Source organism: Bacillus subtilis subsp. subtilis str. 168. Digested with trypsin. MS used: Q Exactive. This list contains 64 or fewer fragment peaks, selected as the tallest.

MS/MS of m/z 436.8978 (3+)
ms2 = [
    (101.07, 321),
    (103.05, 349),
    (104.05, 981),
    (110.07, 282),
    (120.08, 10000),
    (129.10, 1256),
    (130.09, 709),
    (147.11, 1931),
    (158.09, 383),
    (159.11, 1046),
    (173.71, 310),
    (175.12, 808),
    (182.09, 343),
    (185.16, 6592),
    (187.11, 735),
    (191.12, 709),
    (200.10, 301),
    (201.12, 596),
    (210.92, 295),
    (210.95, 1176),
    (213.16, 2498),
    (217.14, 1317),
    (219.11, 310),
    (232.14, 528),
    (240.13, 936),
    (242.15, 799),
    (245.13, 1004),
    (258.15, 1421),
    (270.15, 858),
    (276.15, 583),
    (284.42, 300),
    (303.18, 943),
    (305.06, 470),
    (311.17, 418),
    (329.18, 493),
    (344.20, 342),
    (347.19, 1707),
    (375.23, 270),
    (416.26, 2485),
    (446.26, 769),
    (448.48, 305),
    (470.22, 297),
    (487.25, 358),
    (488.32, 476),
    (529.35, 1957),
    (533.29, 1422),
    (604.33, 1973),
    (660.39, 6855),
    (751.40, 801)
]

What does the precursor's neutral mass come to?
1307.672 Da, where the mass equals 3 times (m/z − 1.00728).

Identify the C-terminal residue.
That is lysine (K).

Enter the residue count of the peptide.
Its length is 13 residues.

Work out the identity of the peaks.
147.11: y1 +K
276.15: y2 +E
347.19: y3 +A
446.26: y4 +V
533.29: y5 +S
604.33: y6 +A
751.40: y7 +F
487.25: b5
129.10: y1-H2O
130.09: y1-NH3
258.15: y2-H2O
329.18: y3-H2O
270.15: b3-H2O
470.22: b5-NH3
101.07: imm Q
120.08: imm F

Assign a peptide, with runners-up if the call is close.
- SSLQAAFASVAEK: 0.99

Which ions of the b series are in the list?
b5.